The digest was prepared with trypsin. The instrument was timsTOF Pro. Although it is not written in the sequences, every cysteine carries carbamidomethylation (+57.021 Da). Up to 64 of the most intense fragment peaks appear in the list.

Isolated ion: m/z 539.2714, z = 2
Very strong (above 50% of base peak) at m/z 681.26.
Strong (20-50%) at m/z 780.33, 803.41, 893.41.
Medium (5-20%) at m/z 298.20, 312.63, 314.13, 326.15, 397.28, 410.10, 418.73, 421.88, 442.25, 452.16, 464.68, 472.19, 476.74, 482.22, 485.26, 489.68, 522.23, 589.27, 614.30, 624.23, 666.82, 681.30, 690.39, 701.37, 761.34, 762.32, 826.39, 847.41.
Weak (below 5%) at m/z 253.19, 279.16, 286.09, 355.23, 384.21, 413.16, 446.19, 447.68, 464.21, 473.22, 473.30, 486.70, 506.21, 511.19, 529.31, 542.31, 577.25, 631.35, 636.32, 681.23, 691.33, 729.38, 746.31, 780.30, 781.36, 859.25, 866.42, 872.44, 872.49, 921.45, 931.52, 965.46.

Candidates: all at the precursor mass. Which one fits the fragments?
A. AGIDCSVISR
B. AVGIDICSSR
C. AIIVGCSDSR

Option C. Totals of matched b and y ions: 0 for A, 0 for B and 7 for C.

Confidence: 99%
Annotation: {"y4": 464.21, "y5++ +C": 312.63, "y6 +G": 681.26, "y7 +V": 780.33, "y8 +I": 893.41, "b4": 397.28, "b7 +GCS": 701.37, "y7-H2O": 762.32}